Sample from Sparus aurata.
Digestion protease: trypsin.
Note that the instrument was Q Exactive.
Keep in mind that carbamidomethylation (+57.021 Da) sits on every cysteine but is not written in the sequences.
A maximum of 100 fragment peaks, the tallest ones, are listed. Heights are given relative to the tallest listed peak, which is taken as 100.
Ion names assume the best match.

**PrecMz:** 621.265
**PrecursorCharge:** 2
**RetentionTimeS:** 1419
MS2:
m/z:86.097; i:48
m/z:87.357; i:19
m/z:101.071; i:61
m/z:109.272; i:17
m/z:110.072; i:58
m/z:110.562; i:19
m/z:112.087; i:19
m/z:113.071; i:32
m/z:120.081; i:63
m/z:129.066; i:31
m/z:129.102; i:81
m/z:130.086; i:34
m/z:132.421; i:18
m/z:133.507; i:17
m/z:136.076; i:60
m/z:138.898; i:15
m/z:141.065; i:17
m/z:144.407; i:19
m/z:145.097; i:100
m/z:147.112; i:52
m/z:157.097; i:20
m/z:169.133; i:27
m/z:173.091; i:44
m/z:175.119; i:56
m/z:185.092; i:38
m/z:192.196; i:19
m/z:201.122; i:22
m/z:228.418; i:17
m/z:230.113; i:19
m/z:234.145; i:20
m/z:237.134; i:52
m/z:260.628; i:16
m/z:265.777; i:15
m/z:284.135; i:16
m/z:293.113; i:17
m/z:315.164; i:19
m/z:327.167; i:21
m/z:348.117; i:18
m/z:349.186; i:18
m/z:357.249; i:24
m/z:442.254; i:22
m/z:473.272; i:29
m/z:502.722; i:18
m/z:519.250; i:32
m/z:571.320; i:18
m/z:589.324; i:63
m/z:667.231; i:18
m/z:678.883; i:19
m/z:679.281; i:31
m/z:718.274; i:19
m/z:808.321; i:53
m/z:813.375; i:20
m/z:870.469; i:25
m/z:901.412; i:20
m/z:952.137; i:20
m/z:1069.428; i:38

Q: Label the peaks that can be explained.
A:
- immonium Q, 101.071
- immonium R-NH3, 112.087
- immonium F, 120.081
- a2, 145.097
- b2, 173.091
- y1, 175.119
- b3, 230.113
- y4, 519.250
- y5, 679.281
- y6, 808.321
- y9, 1069.428

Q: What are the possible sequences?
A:
- TAGGFECTQDR | very high, 99%

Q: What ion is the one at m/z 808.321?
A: The identity of the m/z 808.321 peak is y6: the last 6 residues (ECTQDR), charge 1+.

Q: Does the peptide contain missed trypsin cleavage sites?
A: No.

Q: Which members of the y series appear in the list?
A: y1, y4, y5, y6 and y9.